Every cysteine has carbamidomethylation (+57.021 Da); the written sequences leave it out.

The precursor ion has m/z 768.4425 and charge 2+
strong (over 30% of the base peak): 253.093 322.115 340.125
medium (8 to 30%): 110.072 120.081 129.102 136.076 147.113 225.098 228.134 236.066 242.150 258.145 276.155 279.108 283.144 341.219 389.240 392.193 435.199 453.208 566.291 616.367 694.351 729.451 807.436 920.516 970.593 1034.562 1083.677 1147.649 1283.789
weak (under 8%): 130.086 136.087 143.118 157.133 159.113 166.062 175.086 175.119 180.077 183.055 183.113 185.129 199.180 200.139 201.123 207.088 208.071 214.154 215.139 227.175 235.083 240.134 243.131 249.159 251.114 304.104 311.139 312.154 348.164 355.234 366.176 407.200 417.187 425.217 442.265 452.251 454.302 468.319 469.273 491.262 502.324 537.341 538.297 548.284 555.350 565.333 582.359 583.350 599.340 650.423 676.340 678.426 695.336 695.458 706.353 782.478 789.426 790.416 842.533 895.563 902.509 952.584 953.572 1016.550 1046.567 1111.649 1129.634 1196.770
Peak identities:
* 147.113 = y1+ +K
* 276.155 = y2+ +E
* 389.240 = y3+ +I
* 502.324 = y4+ +L
* 616.367 = y5+ +N
* 729.451 = y6+ +L
* 842.533 = y7+ +I
* 970.593 = y8+ +Q
* 1083.677 = y9+ +I
* 1196.770 = y10+ +L
* 1283.789 = y11+ +S
* 253.093 = b2+ +DH
* 340.125 = b3+ +S
* 453.208 = b4+ +L
* 566.291 = b5+ +I
* 694.351 = b6+ +Q
* 807.436 = b7+ +I
* 920.516 = b8+ +L
* 1034.562 = b9+ +N
* 1147.649 = b10+ +L
* 129.102 = y1-H2O+
* 130.086 = y1-NH3+
* 258.145 = y2-H2O+
* 599.340 = y5-NH3+
* 952.584 = y8-H2O+
* 953.572 = y8-NH3+
* 235.083 = b2-H2O+
* 322.115 = b3-H2O+
* 435.199 = b4-H2O+
* 548.284 = b5-H2O+
* 676.340 = b6-H2O+
* 789.426 = b7-H2O+
* 790.416 = b7-NH3+
* 902.509 = b8-H2O+
* 452.251 = b8-NH3++
* 1016.550 = b9-H2O+
* 1129.634 = b10-H2O+
* 225.098 = a2+
* 425.217 = a4+
* 538.297 = a5+
* 183.113 = internal SL-H2O
* 199.180 = internal LI-CO
* 200.139 = internal LN-CO
* 201.123 = internal SL
* 214.154 = internal IQ-CO
* 227.175 = internal LI
* 228.134 = internal LN
* 242.150 = internal IQ
* 341.219 = internal ILN
* 355.234 = internal LIQ
* 442.265 = internal SLIQ
* 454.302 = internal ILNL
* 468.319 = internal LIQI
* 469.273 = internal QILN
* 110.072 = immonium H
Call: DHSLIQILNLIEK [0.99]
Chemical formula: C69H118N18O21
Calculated monoisotopic mass: 1534.8719 Da
Precursor mass error: -0.9 ppm
Explained intensity: 75%
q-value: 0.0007

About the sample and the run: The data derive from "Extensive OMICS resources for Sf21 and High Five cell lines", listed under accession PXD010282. Species in the dataset: Spodoptera frugiperda and Trichoplusia ni. Experimental condition: strain: Sf21; material: cells; extract: tryptic peptides, high pH reversed-phase prefractionated; method: MaxQuant Andromeda peak list, HCD FTMS. Digestion of the proteins employed trypsin. Multiply charged fragments may be listed at their singly charged m/z, since the data were charge-deconvoluted.